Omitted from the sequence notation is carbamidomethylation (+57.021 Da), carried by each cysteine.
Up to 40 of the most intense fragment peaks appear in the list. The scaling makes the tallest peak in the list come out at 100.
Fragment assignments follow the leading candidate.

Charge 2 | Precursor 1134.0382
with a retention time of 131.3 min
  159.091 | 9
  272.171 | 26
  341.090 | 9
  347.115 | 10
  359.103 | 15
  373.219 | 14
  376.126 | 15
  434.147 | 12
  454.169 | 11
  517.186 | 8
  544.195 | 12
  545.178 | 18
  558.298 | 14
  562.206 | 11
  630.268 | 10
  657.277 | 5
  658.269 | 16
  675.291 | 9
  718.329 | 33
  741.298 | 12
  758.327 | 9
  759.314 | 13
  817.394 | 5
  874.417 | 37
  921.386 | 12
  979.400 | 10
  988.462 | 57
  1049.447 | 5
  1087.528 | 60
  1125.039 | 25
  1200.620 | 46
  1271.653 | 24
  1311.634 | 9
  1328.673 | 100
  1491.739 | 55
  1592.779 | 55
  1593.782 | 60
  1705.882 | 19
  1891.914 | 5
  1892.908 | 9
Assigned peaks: y2 +PR (272.171), y3 +T (373.219), y5 +GQ (558.298), y6 +C (718.329), y7 +V (817.394), y8 +G (874.417), y9 +N (988.462), y10 +V (1087.528), y11 +I (1200.620), y12 +A (1271.653), y13 +G (1328.673), y14 +Y (1491.739), y15 +T (1592.779), y16 +L (1705.882), b3 +QSC (376.126), b4 +W (562.206), b5 +L (675.291), y13-NH3 (1311.634), b3-NH3 (359.103), b4-H2O (544.195), b4-NH3 (545.178), b5-H2O (657.277), b5-NH3 (658.269), b6-H2O (758.327), b6-NH3 (759.314), b7-H2O (921.386), b8-NH3 (979.400), b9-H2O (1049.447), precursor-H2O++ (1125.039), internal-CW (347.115), internal-SCW (434.147), W immonium (159.091), y15 13C (1593.782)
Assignment: QSCWLTYGAIVNGVCGQTPR (prob. 99%)
Modified residues: only the fixed ones; Calculated mass: 2266.0623 Da; Precursor error: -0.2 ppm; Share of listed intensity explained: 93%; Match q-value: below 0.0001; Protein match: Vitellogenin-6 (vit-6, P18948); Residues: 481-500; Protein's organism: Caenorhabditis elegans; Observed mass: 2266.062 Da

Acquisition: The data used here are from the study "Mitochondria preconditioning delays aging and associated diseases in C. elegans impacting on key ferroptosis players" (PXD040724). The sample material stems from Caenorhabditis elegans. The study asks whether mild iron depletion, through frataxin silencing or the iron chelator bipyridine, protects C. elegans against hypoxia-, age- and proteotoxicity-induced neuromuscular decline, possibly by counteracting ferroptosis. Proteomics of worm lysates was used to examine the mechanism. The sample: material: whole worms; extract: tryptic digest of worm lysate. The proteins underwent trypsin digestion. Recorded on Q Exactive.